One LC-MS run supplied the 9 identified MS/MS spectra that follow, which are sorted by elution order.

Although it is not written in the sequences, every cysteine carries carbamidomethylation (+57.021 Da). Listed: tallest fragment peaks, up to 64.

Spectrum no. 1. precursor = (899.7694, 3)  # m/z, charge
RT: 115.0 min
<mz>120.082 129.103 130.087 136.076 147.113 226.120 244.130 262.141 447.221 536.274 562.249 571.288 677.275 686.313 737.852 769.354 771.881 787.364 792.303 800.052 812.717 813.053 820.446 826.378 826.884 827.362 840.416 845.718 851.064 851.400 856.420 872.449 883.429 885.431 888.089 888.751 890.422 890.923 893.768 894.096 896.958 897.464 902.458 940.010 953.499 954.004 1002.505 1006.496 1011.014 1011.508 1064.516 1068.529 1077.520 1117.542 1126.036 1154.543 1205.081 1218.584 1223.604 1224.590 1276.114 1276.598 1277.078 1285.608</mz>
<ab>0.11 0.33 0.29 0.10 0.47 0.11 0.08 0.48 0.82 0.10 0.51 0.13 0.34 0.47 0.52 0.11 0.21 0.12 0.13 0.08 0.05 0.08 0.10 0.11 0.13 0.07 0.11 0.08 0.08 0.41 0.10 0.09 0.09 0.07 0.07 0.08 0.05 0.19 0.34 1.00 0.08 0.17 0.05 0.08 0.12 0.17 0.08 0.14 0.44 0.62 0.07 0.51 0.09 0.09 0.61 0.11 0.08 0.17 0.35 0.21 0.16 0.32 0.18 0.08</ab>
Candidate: LGERDDTIPPEYRHLLDDN(deam)GQDK, high
Calculated mass: 2696.2678 Da | Order taken from the database: L1-E3, R4-D5, I8-E11, Y12-R13
Identified fragments: 129.10 (y(1)-H2O), 130.09 (y(1)-NH3), 136.08 (immonium Y), 147.11 (y(1)), 244.13 (y(2)-H2O), 262.14 (y(2)), 447.22 (y(4)), 562.25 (y(5)), 571.29 (b(5)), 677.28 (y(6)), 686.31 (b(6)), 737.85 (y(12) 2+), 769.35 (b(7)-H2O), 771.88 (b(13) 2+), 787.36 (b(7)), 792.30 (y(7)), 800.05 (y(20) 3+), 840.42 (b(14) 2+), 883.43 (b(8)-NH3), 890.42 (y(15)-H2O 2+), 890.92 (y(15)-NH3 2+), 893.77 (parent-H2O 3+), 894.10 (parent-NH3 3+), 896.96 (b(15) 2+), 897.46 (b(15) 2+ isotope), 953.50 (b(16) 2+), 954.00 (b(16) 2+ isotope), 1002.51 (b(17)-NH3 2+), 1006.50 (y(17) 2+), 1011.01 (b(17) 2+), 1011.51 (b(17) 2+ isotope), 1068.53 (b(18) 2+), 1077.52 (b(10)-NH3), 1126.04 (b(19) 2+), 1154.54 (b(20) 2+), 1218.58 (b(21) 2+), 1223.60 (b(11))

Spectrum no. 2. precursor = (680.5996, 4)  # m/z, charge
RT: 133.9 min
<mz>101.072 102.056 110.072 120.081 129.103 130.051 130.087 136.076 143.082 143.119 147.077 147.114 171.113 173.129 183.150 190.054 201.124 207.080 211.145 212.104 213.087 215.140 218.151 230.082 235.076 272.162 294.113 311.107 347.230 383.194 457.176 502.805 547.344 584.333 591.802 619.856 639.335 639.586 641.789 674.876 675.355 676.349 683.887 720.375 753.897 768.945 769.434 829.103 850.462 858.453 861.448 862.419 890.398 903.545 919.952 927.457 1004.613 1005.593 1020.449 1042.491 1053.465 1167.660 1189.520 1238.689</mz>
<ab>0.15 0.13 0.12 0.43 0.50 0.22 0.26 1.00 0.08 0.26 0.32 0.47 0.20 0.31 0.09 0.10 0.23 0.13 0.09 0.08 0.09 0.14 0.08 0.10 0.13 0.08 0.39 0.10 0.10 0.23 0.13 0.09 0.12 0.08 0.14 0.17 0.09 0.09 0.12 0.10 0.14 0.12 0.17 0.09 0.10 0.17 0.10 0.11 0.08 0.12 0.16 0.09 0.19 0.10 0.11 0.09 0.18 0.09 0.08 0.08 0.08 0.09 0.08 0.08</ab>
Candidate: M(ox)SGSGRELGEYGLQAYTEVKTVTVK, fairly high
Calculated mass: 2718.3534 Da | Order taken from the database: M1-S2, G3-E10, G12-L13, E18-K20, T21-V22, T23-V24
Identified fragments: 101.07 (immonium Q), 102.06 (immonium E), 129.10 (y(1)-H2O), 130.09 (y(1)-NH3), 136.08 (immonium Y), 147.11 (y(1)), 207.08 (a(2)), 215.14 (y(4)-NH3 2+), 235.08 (b(2)), 347.23 (y(3)), 502.81 (y(9) 2+), 547.34 (y(5)), 584.33 (y(10) 2+), 619.86 (y(11) 2+), 674.88 (y(12)-H2O 2+), 676.35 (parent-NH3 4+), 683.89 (y(12) 2+), 768.95 (y(14) 2+), 829.10 (y(23) 3+), 850.46 (y(15) 2+), 903.55 (y(8)), 1004.61 (y(9)), 1020.45 (b(10)), 1167.66 (y(10)), 1238.69 (y(11))

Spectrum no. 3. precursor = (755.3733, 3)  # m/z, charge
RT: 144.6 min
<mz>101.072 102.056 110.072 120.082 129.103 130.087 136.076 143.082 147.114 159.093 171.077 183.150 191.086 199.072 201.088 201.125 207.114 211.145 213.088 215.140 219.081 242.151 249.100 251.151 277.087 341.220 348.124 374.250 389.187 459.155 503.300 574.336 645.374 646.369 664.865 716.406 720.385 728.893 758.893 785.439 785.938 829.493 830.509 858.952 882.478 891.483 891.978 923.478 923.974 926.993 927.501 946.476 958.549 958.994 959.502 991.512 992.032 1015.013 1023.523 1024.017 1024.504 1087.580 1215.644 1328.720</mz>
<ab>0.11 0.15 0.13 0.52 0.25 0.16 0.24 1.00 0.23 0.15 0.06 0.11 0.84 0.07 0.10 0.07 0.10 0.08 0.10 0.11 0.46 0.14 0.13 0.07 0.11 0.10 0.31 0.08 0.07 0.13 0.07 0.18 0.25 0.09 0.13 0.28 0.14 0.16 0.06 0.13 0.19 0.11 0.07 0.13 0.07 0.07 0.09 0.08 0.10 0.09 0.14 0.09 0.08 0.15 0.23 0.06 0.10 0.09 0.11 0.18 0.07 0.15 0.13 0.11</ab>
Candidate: SMEAEM(ox)IQLQEELAAAERAK, high
Calculated mass: 2263.0824 Da | Order taken from the database: S1-M2, R18-A19
Identified fragments: 101.07 (immonium Q), 102.06 (immonium E), 129.10 (y(1)-H2O), 130.09 (y(1)-NH3), 143.08 (internal-AA), 147.11 (y(1)), 191.09 (a(2)), 201.09 (internal-EA), 201.13 (y(2)-NH3), 219.08 (b(2)), 242.15 (internal-IQ), 277.09 (internal-EM(ox)), 348.12 (b(3)), 374.25 (y(3)), 389.19 (internal-M(ox)IQ), 503.30 (y(4)), 574.34 (y(5)), 645.37 (y(6)), 664.87 (y(12) 2+), 716.41 (y(7)), 720.39 (y(13)-NH3 2+), 728.89 (y(13) 2+), 785.44 (y(14) 2+), 785.94 (y(14) 2+ isotope), 829.49 (y(8)), 858.95 (y(15) 2+), 891.48 (y(16)-CH4SO 2+), 891.98 (y(16)-CH4SO 2+ isotope), 923.48 (y(16) 2+), 923.97 (y(16) 2+ isotope), 926.99 (y(17)-CH4SO 2+), 927.50 (y(17)-CH4SO 2+ isotope), 958.55 (y(9)), 958.99 (y(17) 2+), 959.50 (y(17) 2+ isotope), 991.51 (y(18)-CH4SO 2+), 1015.01 (y(18)-NH3 2+), 1023.52 (y(18) 2+), 1024.02 (y(18) 2+ isotope), 1087.58 (y(10)), 1215.64 (y(11)), 1328.72 (y(12))

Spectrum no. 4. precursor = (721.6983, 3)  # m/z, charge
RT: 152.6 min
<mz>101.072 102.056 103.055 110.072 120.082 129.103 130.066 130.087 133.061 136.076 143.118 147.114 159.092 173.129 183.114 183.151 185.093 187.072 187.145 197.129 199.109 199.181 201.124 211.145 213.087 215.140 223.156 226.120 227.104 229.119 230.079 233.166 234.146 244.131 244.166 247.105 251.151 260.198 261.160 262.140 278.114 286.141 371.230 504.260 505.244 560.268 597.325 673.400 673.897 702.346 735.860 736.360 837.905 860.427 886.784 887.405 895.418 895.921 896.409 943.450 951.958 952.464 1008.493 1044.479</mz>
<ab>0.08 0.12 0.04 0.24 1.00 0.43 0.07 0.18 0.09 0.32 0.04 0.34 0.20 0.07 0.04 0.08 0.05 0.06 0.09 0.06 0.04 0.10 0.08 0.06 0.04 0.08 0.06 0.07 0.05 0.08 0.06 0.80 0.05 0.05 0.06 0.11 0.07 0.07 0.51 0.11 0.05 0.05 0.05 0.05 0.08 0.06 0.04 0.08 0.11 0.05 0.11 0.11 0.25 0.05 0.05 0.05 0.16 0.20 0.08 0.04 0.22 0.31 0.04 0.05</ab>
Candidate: FLIDGFPRNQDNLQGWN(deam)K, high
Calculated mass: 2162.0545 Da | Order taken from the database: G5-F6, P7-D11, N12-Q14, G15-W16
Identified fragments: 101.07 (immonium Q), 120.08 (immonium F), 129.10 (y(1)-H2O), 130.09 (y(1)-NH3), 147.11 (y(1)), 159.09 (immonium W), 201.12 (internal-ID-CO), 229.12 (internal-ID), 230.08 (internal-DN), 233.17 (a(2)), 244.13 (y(2)-H2O), 261.16 (b(2)), 262.14 (y(2)), 286.14 (internal-IDG), 505.24 (y(4)), 735.86 (y(12) 2+), 736.36 (y(12) 2+ isotope), 837.91 (y(14) 2+), 860.43 (y(7)), 895.42 (y(15) 2+), 895.92 (y(15) 2+ isotope), 943.45 (y(16)-NH3 2+), 951.96 (y(16) 2+), 952.46 (y(16) 2+ isotope), 1008.49 (y(17) 2+)

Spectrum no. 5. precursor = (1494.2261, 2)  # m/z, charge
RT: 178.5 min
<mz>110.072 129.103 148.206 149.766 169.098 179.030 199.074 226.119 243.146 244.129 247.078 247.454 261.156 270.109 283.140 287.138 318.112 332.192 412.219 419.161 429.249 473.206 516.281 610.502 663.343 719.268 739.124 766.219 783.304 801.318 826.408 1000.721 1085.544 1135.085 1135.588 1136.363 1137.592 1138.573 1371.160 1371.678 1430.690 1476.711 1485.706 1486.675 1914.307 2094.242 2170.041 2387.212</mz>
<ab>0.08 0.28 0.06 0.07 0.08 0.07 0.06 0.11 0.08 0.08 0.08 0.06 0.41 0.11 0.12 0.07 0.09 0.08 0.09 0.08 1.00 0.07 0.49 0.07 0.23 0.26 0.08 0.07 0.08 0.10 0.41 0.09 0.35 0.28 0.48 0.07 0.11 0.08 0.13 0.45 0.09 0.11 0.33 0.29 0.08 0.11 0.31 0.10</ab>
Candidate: MDATANDVPSPYEVRGFPTIYFSPANK, fairly high
Calculated mass: 2986.4171 Da | Order taken from the database: M1-D2, A5-D7, P9-F17, P18-I20, N26-K27
Identified fragments: 129.10 (y(1)-H2O), 169.10 (internal-PA), 243.15 (y(2)-H2O), 244.13 (y(2)-NH3), 247.08 (b(2)), 261.16 (y(2)), 283.14 (internal-PAN), 287.14 (internal-TAN), 318.11 (b(3)), 332.19 (y(3)), 412.22 (y(4)-NH3), 419.16 (b(4)), 429.25 (y(4)), 516.28 (y(5)), 663.34 (y(6)), 719.27 (b(7)), 801.32 (b(8)-NH3), 826.41 (y(7)), 1085.54 (y(19) 2+), 1135.09 (y(20) 2+), 1135.59 (y(20) 2+ isotope), 1137.59 (y(10)), 1371.16 (y(25) 2+), 1485.71 (parent-NH3 2+)

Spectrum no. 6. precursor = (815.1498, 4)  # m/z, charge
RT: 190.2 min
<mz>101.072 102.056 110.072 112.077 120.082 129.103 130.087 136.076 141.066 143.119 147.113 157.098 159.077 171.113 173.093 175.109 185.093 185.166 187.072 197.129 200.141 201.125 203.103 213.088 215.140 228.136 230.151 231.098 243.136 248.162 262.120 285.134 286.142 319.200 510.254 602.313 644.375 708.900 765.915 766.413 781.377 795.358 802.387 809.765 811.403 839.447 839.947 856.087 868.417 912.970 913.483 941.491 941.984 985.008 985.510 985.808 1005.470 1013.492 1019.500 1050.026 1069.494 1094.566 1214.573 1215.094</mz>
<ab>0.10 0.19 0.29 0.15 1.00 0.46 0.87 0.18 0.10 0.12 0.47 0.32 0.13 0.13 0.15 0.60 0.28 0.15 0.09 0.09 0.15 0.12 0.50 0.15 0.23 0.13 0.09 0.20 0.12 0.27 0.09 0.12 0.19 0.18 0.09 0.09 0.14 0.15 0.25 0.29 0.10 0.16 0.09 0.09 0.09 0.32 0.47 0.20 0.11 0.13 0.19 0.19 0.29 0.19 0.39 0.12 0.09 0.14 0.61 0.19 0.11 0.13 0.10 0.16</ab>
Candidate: TTTELFHSNEESGFFNELEALRAESVATK, fairly high
Calculated mass: 3256.5524 Da | Order taken from the database: T3-E11, G13-F14, L18-V26
Identified fragments: 102.06 (immonium E), 110.07 (immonium H), 120.08 (immonium F), 129.10 (y(1)-H2O), 130.09 (y(1)-NH3), 143.12 (internal-VA-CO), 147.11 (y(1)), 171.11 (internal-VA), 173.09 (internal-AT), 175.11 (a(2)), 185.09 (b(2)-H2O), 201.13 (y(4)-NH3 2+), 203.10 (b(2)), 213.09 (internal-TE-H2O), 215.14 (internal-EL-CO), 230.15 (y(2)-H2O), 231.10 (internal-TE), 243.14 (internal-EL), 248.16 (y(2)), 262.12 (internal-FN), 285.13 (internal-FH), 286.14 (b(3)-H2O), 319.20 (y(3)), 644.38 (y(12) 2+), 708.90 (y(13) 2+), 765.92 (y(14) 2+), 766.41 (y(14) 2+ isotope), 839.45 (y(15) 2+), 839.95 (y(15) 2+ isotope), 941.49 (y(17) 2+), 985.01 (y(18) 2+), 985.51 (y(18) 2+ isotope)

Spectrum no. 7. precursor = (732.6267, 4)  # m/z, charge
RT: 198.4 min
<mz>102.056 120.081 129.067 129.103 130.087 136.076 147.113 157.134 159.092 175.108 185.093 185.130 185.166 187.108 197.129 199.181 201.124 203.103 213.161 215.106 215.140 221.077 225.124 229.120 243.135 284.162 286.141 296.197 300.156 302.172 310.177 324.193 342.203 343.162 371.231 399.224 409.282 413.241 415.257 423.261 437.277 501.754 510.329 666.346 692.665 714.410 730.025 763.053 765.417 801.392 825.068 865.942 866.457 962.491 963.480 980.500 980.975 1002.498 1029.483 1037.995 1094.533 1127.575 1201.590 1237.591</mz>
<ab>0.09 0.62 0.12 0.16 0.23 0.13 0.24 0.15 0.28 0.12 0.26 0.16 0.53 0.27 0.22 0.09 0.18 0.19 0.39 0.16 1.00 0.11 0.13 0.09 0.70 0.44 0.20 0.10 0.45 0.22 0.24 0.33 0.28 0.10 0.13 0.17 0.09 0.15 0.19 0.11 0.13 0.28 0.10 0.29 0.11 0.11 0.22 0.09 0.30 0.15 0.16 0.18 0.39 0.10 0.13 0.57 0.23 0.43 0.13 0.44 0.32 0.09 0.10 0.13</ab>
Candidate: EIVLADVIDNDSWRLWPSGDRSQQK, fairly high
Calculated mass: 2926.4573 Da | Order taken from the database: E1-I2, D9-D11, S12-W16, P17-Q24
Identified fragments: 102.06 (a(1)), 129.10 (y(1)-H2O), 130.09 (y(1)-NH3), 147.11 (y(1)), 157.13 (internal-LA-CO), 159.09 (immonium W), 185.09 (internal-PS), 185.13 (internal-LA), 185.17 (internal-IV-CO), 201.12 (internal-ID-CO), 213.16 (internal-IV), 215.14 (a(2)), 225.12 (b(2)-H2O), 229.12 (internal-ID), 243.14 (b(2)), 286.14 (internal-ADV), 300.16 (internal-LAD), 324.19 (b(3)-H2O), 342.20 (b(3)), 343.16 (internal-IDN), 399.22 (internal-VLAD), 437.28 (b(4)-H2O), 501.75 (y(9) 2+), 730.03 (y(18) 3+), 763.05 (y(19) 3+), 801.39 (y(20) 3+), 825.07 (y(21) 3+), 865.94 (y(14) 2+), 1002.50 (y(9)), 1029.48 (y(17)-NH3 2+), 1038.00 (y(17) 2+), 1094.53 (y(18) 2+), 1201.59 (y(20) 2+)

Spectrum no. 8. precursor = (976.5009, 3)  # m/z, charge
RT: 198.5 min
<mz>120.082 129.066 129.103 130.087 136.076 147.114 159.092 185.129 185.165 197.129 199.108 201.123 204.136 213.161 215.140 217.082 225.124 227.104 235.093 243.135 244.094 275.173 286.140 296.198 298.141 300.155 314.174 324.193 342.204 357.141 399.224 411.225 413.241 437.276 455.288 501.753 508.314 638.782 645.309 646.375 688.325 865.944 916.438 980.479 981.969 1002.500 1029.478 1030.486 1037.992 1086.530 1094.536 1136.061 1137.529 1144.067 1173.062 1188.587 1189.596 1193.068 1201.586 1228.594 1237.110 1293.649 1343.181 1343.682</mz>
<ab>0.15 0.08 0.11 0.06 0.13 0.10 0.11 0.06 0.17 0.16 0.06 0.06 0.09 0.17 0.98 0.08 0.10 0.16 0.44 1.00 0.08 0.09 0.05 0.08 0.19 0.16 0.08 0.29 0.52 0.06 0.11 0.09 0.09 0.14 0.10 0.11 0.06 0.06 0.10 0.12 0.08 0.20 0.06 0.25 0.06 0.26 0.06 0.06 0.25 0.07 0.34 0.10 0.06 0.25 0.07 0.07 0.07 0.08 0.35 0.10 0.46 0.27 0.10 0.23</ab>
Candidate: EIVLADVIDNDSWRLWPSGDRSQQK, high
Calculated mass: 2926.4573 Da | Order taken from the database: E1-I2, N10-D11, S12-L15, P17-Q23
Identified fragments: 129.10 (y(1)-H2O), 130.09 (y(1)-NH3), 147.11 (y(1)), 159.09 (immonium W), 185.13 (internal-LA), 185.17 (internal-IV-CO), 213.16 (internal-IV), 215.14 (a(2)), 225.12 (b(2)-H2O), 243.14 (b(2)), 275.17 (y(2)), 286.14 (internal-ADV), 300.16 (internal-LAD), 324.19 (b(3)-H2O), 342.20 (b(3)), 357.14 (internal-PSGD), 399.22 (internal-VLAD), 437.28 (b(4)-H2O), 455.29 (b(4)), 501.75 (y(9) 2+), 508.31 (b(5)-H2O), 865.94 (y(14) 2+), 980.48 (y(16) 2+), 1002.50 (y(9)), 1029.48 (y(17)-NH3 2+), 1037.99 (y(17) 2+), 1094.54 (y(18) 2+), 1144.07 (y(19) 2+), 1188.59 (y(10)), 1189.60 (y(10) isotope), 1193.07 (y(20)-NH3 2+), 1201.59 (y(20) 2+), 1228.59 (y(21)-NH3 2+), 1237.11 (y(21) 2+), 1293.65 (y(22) 2+), 1343.18 (y(23) 2+), 1343.68 (y(23) 2+ isotope)

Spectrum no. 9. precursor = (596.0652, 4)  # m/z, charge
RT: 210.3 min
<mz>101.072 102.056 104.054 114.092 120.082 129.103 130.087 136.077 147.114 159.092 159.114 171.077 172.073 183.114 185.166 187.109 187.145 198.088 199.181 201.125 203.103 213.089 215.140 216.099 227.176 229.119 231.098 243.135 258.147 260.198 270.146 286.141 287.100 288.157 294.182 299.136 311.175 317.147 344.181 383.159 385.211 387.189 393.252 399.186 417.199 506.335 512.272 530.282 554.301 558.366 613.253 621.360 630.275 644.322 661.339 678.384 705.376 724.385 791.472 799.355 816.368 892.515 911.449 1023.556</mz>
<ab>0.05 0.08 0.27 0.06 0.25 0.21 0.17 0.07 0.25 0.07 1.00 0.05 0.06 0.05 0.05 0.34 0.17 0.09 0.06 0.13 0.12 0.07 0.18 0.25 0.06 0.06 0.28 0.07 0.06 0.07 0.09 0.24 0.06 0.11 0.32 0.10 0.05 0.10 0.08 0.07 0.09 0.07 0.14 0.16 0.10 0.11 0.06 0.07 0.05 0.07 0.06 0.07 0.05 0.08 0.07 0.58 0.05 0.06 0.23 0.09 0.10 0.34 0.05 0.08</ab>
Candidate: SVTELNGDIITNTMTLGDIVFK, high
Calculated mass: 2380.2196 Da | Order taken from the database: S1-V2, G7-D8, I9-T13
Identified fragments: 102.06 (immonium E), 104.05 (immonium M), 120.08 (immonium F), 129.10 (y(1)-H2O), 130.09 (y(1)-NH3), 147.11 (y(1)), 159.11 (a(2)), 172.07 (internal-NG), 183.11 (internal-VT-H2O), 187.11 (b(2)), 187.15 (internal-IT-CO), 198.09 (internal-TN-H2O), 199.18 (internal-II-CO), 201.13 (internal-VT), 203.10 (internal-TE-CO), 213.09 (internal-TE-H2O), 215.14 (internal-IT), 216.10 (internal-TN), 227.18 (internal-II), 229.12 (internal-DI), 231.10 (internal-TE), 243.14 (internal-EL), 270.15 (b(3)-H2O), 286.14 (internal-GDI), 287.10 (internal-NGD), 288.16 (b(3)), 294.18 (y(2)), 299.14 (internal-TNT-H2O), 317.15 (internal-TNT), 344.18 (internal-TEL), 385.21 (internal-GDIV), 387.19 (internal-TLGD), 393.25 (y(3)), 399.19 (b(4)-H2O), 417.20 (b(4)), 506.34 (y(4)), 530.28 (b(5)), 554.30 (y(10)-NH3 2+), 621.36 (y(5)), 644.32 (b(6)), 661.34 (y(12)-H2O 2+), 678.38 (y(6)), 791.47 (y(7)), 799.36 (b(8)-NH3), 816.37 (b(8)), 892.52 (y(8)), 911.45 (b(9)-H2O), 1023.56 (y(9))

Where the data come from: Sampled organism(s): Homo sapiens. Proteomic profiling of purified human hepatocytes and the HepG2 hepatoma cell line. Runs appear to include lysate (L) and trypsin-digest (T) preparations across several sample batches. Proteolytic enzyme: trypsin. Fragmentation was done with HCD.